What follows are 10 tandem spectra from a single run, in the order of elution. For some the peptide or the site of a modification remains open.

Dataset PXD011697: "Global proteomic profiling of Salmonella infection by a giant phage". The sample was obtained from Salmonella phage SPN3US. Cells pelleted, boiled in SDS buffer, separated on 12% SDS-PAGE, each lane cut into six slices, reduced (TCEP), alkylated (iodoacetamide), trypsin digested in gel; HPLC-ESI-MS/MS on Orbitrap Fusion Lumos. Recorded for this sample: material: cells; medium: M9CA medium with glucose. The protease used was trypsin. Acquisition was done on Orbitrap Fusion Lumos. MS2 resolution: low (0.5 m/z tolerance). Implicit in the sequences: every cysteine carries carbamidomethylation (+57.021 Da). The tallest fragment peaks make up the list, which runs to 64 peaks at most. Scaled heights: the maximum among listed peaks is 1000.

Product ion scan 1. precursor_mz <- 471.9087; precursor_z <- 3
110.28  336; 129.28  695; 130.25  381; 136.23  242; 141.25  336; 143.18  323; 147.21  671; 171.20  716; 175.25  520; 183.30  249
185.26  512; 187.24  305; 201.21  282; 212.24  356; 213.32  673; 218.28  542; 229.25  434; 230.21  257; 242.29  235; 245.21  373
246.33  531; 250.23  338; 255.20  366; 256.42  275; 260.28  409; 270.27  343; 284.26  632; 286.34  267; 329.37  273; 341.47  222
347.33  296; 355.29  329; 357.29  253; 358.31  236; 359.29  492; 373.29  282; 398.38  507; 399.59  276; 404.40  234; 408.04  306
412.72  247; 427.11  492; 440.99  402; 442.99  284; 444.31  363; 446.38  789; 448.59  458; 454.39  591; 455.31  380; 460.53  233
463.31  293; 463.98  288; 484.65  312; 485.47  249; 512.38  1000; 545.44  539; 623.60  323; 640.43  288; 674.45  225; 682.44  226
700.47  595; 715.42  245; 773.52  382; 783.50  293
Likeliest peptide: APNYSAQHVAEVK
Assignment confidence: 99%
Neutral mass: 1412.704 Da
Explained peaks: 147.21 (y1), 246.33 (y2), 446.38 (y4), 545.44 (y5), 682.44 (y6), 623.60 (y11^2), 357.29 (y3-H2O), 715.42 (b7-NH3), 141.25 (a2), 255.20 (a3), 110.28 (immonium H), 136.23 (immonium Y)

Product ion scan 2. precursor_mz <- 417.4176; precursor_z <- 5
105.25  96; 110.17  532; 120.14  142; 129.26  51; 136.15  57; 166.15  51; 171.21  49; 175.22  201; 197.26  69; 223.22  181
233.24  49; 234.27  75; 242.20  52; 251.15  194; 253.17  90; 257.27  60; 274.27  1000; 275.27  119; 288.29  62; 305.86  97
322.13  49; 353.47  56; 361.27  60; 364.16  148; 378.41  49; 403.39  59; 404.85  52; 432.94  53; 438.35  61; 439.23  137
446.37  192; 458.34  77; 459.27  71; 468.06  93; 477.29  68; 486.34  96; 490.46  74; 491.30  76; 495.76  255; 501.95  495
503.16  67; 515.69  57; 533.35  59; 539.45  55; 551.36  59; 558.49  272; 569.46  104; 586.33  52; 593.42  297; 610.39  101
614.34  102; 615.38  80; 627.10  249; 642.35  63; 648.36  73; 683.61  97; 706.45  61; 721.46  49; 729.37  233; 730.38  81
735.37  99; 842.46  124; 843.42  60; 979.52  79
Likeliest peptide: SQDHLHIHISCIRPDVR
Assignment confidence: 99%
Neutral mass: 2082.052 Da
Explained peaks: 175.22 (y1), 274.27 (y2), 486.34 (y4), 642.35 (y5), 378.41 (y6^2), 458.34 (y7^2), 558.49 (y9^2), 627.10 (y10^2), 683.61 (y11^2), 468.06 (b4), 721.46 (b12^2), 257.27 (y2-NH3), 501.95 (y8^2 or y12^3), 110.17 (immonium H)

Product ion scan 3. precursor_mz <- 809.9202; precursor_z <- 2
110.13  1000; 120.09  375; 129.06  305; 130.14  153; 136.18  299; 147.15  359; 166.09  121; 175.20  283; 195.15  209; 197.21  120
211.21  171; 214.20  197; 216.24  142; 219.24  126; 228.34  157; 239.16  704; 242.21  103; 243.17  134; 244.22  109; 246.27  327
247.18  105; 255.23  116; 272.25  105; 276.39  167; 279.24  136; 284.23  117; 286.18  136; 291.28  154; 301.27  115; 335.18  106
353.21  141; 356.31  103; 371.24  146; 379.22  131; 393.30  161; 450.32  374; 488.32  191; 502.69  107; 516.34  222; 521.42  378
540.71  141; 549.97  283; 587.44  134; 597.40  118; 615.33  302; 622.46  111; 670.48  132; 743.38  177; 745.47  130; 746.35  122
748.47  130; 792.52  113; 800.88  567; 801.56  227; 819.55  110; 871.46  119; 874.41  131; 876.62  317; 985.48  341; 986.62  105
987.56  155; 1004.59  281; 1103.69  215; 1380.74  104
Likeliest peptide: HTNYVQGANIAGFVK
Assignment confidence: 99%
Neutral mass: 1617.826 Da
Explained peaks: 147.15 (y1), 246.27 (y2), 393.30 (y3), 450.32 (y4), 521.42 (y5), 748.47 (y7), 819.55 (y8), 876.62 (y9), 1004.59 (y10), 1103.69 (y11), 1380.74 (y13), 239.16 (b2), 353.21 (b3), 516.34 (b4), 615.33 (b5), 743.38 (b6), 871.46 (b8), 985.48 (b9), 549.97 (b10^2), 129.06 (y1-H2O), 987.56 (y10-NH3), 335.18 (b3-H2O), 597.40 (b5-H2O), 211.21 (a2), 488.32 (a4), 587.44 (a5), 800.88 (parent-H2O^2), 120.09 (immonium F), 136.18 (immonium Y), 986.62 (b9 isotope)

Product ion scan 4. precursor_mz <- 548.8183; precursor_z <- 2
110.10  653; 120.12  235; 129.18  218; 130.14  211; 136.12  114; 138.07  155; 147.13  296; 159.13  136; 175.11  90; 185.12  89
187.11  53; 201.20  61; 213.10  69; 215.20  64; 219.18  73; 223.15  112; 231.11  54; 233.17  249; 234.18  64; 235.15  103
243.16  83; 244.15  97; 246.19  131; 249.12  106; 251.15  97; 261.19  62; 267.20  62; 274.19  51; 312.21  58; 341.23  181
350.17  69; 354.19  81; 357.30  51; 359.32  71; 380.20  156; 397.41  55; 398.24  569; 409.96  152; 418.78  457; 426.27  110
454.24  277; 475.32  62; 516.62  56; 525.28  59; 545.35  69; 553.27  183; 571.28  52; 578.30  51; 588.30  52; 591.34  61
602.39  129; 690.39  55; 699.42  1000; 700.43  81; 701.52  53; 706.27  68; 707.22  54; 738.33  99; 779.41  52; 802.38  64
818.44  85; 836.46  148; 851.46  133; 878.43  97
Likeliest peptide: FLHPGWLVK
Assignment confidence: 99%
Neutral mass: 1095.622 Da
Explained peaks: 147.13 (y1), 246.19 (y2), 359.32 (y3), 545.35 (y4), 602.39 (y5), 699.42 (y6), 836.46 (y7), 418.78 (y7^2), 475.32 (y8^2), 261.19 (b2), 398.24 (b3), 738.33 (b6), 851.46 (b7), 426.27 (b7^2), 129.18 (y1-H2O), 341.23 (y3-H2O), 818.44 (y7-H2O), 243.16 (b2-H2O), 380.20 (b3-H2O), 233.17 (a2), 110.10 (immonium H), 159.13 (immonium W), 700.43 (y6 isotope)

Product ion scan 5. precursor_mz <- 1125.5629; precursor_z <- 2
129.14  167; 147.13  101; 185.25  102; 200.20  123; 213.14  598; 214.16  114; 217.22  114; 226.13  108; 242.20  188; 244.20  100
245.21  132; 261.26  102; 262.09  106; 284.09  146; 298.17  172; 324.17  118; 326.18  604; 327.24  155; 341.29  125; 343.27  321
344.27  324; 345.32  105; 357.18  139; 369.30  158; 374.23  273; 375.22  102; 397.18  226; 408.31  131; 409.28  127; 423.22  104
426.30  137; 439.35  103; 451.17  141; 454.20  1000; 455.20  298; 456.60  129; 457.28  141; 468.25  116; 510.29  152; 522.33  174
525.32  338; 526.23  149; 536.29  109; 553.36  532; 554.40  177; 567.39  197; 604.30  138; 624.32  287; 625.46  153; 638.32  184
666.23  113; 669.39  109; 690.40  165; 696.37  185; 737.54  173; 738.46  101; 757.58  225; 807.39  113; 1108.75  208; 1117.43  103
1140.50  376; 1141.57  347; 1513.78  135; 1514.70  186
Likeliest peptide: IAPDLQVPFEPSHENMANLK
Assignment confidence: 90%
Neutral mass: 2249.111 Da
Explained peaks: 147.13 (y1), 374.23 (y3), 690.40 (y6), 1140.50 (y10), 1513.78 (y13), 757.58 (y13^2), 185.25 (b2), 397.18 (b4), 510.29 (b5), 638.32 (b6), 737.54 (b7), 129.14 (y1-H2O), 242.20 (y2-H2O), 357.18 (y3-NH3), 738.46 (b7 isotope)

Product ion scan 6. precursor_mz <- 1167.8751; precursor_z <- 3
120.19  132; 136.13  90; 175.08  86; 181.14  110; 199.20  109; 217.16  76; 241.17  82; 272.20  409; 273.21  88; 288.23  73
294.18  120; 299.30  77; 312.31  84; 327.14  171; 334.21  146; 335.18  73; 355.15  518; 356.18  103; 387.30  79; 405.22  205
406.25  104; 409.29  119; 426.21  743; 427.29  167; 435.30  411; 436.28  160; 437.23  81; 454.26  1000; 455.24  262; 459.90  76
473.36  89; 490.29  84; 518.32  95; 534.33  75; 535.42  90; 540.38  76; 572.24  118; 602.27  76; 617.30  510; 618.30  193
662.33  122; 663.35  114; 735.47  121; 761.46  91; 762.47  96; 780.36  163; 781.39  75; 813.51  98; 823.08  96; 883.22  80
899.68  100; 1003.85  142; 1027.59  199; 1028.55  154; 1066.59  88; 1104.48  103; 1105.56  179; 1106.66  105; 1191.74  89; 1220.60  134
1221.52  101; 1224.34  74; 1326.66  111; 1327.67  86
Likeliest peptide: (-17.03)-QENVYYYITTLNENYHM(+15.99)PAMPAGAEEGIRK
Assignment confidence: 80%
Other possibilities: (-17.03)-QENVYYYITTLNENYHMPAM(+15.99)PAGAEEGIRK 5%
These differ only in where the modification sits.
Neutral mass: 3500.603 Da
Explained peaks for the leading candidate: 473.36 (y4), 602.27 (y5), 1027.59 (y10), 1326.66 (y13), 241.17 (b2), 355.15 (b3), 454.26 (b4), 617.30 (b5), 780.36 (b6), 327.14 (a3), 426.21 (a4), 136.13 (immonium Y), 356.18 (b3 isotope), 455.24 (b4 isotope), 618.30 (b5 isotope), 781.39 (b6 isotope), 1327.67 (y13 isotope)

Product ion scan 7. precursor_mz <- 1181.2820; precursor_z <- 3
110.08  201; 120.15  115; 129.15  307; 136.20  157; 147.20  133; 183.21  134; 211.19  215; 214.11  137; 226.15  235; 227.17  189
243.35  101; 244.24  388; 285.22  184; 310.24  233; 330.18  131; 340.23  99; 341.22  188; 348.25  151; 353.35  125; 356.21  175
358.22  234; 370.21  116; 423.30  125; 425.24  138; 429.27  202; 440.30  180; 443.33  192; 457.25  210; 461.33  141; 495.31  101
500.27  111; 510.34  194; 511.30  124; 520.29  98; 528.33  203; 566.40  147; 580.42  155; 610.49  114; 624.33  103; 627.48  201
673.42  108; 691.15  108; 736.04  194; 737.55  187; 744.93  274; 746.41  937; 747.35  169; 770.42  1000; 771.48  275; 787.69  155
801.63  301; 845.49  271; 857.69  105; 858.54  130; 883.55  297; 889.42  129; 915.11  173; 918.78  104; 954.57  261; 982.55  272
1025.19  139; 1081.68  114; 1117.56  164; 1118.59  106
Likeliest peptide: LPLGNATQVQHLSELLNMSDVVSLHVPENASTK
Assignment confidence: 90%
Neutral mass: 3540.824 Da
Explained peaks: 147.20 (y1), 520.29 (y5), 746.41 (y7), 845.49 (y8), 423.30 (y8^2), 982.55 (y9), 691.15 (y13^2), 857.69 (y16^2), 211.19 (b2), 495.31 (b5), 566.40 (b6), 580.42 (b11^2), 744.93 (b14^2), 801.63 (b15^2), 1081.68 (b20^2), 129.15 (y1-H2O), 183.21 (a2), 110.08 (immonium H), 747.35 (y7 isotope)

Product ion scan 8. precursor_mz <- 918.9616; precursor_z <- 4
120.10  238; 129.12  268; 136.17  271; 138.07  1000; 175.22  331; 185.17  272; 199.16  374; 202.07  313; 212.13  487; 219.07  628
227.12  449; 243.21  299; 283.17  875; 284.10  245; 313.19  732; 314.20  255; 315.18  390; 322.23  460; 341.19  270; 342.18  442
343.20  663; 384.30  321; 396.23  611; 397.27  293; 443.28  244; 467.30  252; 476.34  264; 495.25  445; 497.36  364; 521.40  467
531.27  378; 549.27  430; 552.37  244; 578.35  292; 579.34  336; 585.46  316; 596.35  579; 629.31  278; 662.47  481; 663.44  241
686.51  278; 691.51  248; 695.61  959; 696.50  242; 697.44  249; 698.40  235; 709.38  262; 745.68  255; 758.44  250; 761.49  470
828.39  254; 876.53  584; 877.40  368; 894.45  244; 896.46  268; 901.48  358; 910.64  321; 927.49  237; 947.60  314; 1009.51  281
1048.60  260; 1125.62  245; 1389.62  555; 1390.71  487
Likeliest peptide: AM(+15.99)PNTPSLVNAGMTSVTPNALVTPEDTADVLNIFR
Assignment confidence: 90%
Neutral mass: 3671.817 Da
Explained peaks: 175.22 (y1), 322.23 (y2), 549.27 (y4), 662.47 (y5), 761.49 (y6), 876.53 (y7), 947.60 (y8), 1048.60 (y9), 1389.62 (y12), 695.61 (y12^2), 219.07 (b2), 531.27 (b5), 828.39 (b8), 927.49 (b9), 120.10 (immonium F), 663.44 (y5 isotope), 877.40 (y7 isotope), 1390.71 (y12 isotope)

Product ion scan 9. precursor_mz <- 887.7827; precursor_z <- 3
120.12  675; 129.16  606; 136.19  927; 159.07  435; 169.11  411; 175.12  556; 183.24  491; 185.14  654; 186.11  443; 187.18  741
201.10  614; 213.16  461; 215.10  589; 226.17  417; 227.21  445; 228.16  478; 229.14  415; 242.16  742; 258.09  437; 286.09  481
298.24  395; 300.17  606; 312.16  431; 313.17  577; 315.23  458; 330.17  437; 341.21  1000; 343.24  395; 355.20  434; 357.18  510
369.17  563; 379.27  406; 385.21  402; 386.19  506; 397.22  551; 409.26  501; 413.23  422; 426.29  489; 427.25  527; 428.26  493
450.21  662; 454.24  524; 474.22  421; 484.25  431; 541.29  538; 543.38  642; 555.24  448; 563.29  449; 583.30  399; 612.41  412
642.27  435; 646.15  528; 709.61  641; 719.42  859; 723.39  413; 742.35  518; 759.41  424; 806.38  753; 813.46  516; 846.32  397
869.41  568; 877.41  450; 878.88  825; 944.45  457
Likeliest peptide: GALVILESTSPVGATEQMAGWLAGM(+15.99)R
Assignment confidence: 90%
Neutral mass: 2660.326 Da
Explained peaks: 175.12 (y1), 379.27 (y3), 450.21 (y4), 563.29 (y5), 806.38 (y7), 877.41 (y8), 719.42 (y13^2), 129.16 (b2), 242.16 (b3), 341.21 (b4), 454.24 (b5), 159.07 (immonium W)

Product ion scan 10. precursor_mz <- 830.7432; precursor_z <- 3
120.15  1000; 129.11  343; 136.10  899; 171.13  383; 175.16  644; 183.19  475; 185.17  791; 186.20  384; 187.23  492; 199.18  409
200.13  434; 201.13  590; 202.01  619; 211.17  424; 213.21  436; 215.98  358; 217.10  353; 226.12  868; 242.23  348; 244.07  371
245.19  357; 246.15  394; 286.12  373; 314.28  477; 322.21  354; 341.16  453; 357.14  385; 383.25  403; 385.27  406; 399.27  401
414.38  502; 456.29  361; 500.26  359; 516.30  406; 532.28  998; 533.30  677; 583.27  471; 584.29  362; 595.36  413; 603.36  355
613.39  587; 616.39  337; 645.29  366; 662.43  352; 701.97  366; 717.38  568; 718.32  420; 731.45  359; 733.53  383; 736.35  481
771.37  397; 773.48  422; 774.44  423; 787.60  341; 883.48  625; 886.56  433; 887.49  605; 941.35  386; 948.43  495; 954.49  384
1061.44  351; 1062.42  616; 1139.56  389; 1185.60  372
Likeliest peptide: EPLATAFPLMNLMNDDGQPLFR
Assignment confidence: 90%
Neutral mass: 2489.208 Da
Explained peaks: 175.16 (y1), 322.21 (y2), 532.28 (y4), 717.38 (y6), 1061.44 (y9), 954.49 (y16^2), 583.27 (b6), 1185.60 (b11), 887.49 (b16^2), 199.18 (a2), 120.15 (immonium F)